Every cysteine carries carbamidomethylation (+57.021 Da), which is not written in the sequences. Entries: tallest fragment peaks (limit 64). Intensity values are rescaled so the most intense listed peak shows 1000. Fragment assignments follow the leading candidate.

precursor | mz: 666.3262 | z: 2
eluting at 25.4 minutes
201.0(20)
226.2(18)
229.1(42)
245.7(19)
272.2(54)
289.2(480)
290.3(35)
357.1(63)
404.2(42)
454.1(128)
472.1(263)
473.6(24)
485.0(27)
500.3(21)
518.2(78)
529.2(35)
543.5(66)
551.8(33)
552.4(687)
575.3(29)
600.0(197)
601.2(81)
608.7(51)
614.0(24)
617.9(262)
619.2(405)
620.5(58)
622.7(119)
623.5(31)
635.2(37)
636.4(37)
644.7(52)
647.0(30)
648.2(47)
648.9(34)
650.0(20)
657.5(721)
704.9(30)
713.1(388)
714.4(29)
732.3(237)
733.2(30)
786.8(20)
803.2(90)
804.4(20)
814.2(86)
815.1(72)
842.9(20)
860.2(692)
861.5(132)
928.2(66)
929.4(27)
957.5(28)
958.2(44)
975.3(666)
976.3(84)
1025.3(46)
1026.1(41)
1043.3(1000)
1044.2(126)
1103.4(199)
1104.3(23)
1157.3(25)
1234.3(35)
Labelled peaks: 289.2 = y2 +NR; 404.2 = y3 +D; 518.2 = y4 +N; 619.2 = y5 +T; 732.3 = y6 +I; 803.2 = y7 +A; 860.2 = y8 +G; 975.3 = y9 +D; 1103.4 = y10 +K; 552.4 = y10++; 1234.3 = y11 +M; 617.9 = y11++; 229.1 = b2 +PM; 357.1 = b3 +K; 472.1 = b4 +D; 529.2 = b5 +G; 600.0 = b6 +A; 713.1 = b7 +I; 814.2 = b8 +T; 928.2 = b9 +N; 1043.3 = b10 +D; 1157.3 = b11 +N; 958.2 = y9-NH3; 454.1 = b4-H2O; 1025.3 = b10-H2O; 201.0 = a2; 657.5 = precursor-H2O++; 601.2 = b6 M+1; 733.2 = y6 M+1; 804.4 = y7 M+1; 976.3 = y9 M+1; 1044.2 = b10 M+1; 1104.3 = y10 M+1
Candidate: PMKDGAITNDNR 99%
Modified residues: none
Chemical formula: C53H90N18O20S
Theoretical neutral mass: 1330.6299 Da
Share of listed intensity explained: 85%
Protein match: Phosphoglycerate kinase (pgk, A0A2T5IN96)
Position in protein: 25-36
Organism: Trichococcus patagoniensis
Measured neutral mass: 1330.638 Da
Specificity: one end was not made by the enzyme

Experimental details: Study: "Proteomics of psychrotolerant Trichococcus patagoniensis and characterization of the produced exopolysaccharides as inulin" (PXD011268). The sample material stems from Trichococcus patagoniensis. The study examines cold adaptation in the psychrotolerant bacterium Trichococcus patagoniensis, which grows best at 30 °C but can grow below 0 °C and produces exopolysaccharide in the cold. Proteomes of cells grown at 0 °C and 30 °C were compared in quadruplicate cultures. Each sample was split into 4 gel slices, and the exopolysaccharide was characterised. Cleaved with trypsin. Peptides were fragmented with CID and the spectra were recorded on LTQ Orbitrap. The fragment scans are low resolution (about ±0.5 m/z).